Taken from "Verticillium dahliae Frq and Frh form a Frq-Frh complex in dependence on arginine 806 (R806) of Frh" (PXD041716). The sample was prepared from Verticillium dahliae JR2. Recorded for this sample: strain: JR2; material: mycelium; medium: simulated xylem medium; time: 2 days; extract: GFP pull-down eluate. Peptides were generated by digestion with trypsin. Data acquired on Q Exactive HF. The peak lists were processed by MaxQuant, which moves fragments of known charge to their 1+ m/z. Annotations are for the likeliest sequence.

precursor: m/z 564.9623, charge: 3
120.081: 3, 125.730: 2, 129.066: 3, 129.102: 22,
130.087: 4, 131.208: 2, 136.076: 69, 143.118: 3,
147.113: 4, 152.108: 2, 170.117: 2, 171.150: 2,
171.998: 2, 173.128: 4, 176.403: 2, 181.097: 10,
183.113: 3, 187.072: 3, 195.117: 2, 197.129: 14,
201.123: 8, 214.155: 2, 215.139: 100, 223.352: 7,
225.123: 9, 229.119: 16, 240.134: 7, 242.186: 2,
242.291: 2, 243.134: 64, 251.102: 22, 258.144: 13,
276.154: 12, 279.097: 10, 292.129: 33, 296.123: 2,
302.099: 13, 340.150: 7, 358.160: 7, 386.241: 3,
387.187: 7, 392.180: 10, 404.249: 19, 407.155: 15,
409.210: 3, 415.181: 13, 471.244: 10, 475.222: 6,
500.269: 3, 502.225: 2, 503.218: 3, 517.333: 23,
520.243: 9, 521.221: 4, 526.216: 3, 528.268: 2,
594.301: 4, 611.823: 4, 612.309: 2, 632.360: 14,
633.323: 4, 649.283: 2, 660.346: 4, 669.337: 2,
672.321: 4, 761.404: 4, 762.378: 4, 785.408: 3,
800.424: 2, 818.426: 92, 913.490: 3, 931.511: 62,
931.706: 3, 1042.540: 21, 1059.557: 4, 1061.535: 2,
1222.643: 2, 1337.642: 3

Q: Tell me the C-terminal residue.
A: Lysine (K)

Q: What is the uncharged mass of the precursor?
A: 1691.865 Da, from (m/z − 1.00728) × 3.

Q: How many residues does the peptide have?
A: 14 amino acid residues.

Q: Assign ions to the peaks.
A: y1-H2O (129.102), y1-NH3 (130.087), imm Y (136.076), y1 (147.113), int. GE (187.072), int. LD-CO (201.123), a2 (215.139), b2-H2O (225.123), int. LD (229.119), int. IK (242.186), b2 (243.134), int. DY-CO (251.102), y2-H2O (258.144), y2 (276.154), int. DY (279.097), int. YQ (292.129), int. GED (302.099), int. ELD-H2O (340.150), int. ELD (358.160), y3-H2O (386.241), int. LDY (392.180), y3 (404.249), int. DYQ (407.155), int. LGED (415.181), b4 (471.244), y4 (517.333), int. LDYQ (520.243), int. ELDY (521.221), y10(2+) (611.823), y5 (632.360), y11(2+) (669.337), y6 (761.404), b6 (762.378), y7-H2O (800.424), y7 (818.426), y8-H2O (913.490), y8 (931.511), y9-NH3 (1042.540), y9 (1059.557), b9 (1061.535), y10 (1222.643), y11 (1337.642)

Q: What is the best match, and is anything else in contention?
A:
1. LELDYQLGEDIKEK (0.99)

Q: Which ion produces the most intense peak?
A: Identity of m/z 215.139: a2 - the first 2 residues (LE), charge 1+, minus CO.

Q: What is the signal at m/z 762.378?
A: m/z 762.378 represents b6, namely the first 6 residues (LELDYQ), charge 1+.

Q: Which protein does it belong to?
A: Nucleosome assembly protein (BJF96_g5876, A0AA45AKH8), residues 327 to 340 (shared; other genes: 1).

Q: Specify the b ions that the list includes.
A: b2, b4, b6 and b9.